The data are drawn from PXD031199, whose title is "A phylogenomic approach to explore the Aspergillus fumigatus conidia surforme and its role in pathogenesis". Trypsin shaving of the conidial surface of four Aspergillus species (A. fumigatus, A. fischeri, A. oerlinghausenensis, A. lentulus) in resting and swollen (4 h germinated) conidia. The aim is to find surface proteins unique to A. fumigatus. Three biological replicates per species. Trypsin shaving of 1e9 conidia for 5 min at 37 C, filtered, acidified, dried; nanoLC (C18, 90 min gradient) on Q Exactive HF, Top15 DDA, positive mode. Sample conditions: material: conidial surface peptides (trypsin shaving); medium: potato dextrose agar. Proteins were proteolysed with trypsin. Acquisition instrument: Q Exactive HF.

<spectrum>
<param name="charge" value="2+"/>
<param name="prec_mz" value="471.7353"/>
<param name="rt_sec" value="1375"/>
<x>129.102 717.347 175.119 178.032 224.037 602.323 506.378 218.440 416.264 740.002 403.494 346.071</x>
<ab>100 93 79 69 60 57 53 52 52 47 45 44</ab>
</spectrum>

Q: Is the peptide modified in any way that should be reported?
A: No.

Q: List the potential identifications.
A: AGPDGELQR
Assignment confidence: 0.99

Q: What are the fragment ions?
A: 175.119 y1, 416.264 y3, 602.323 y5, 717.347 y6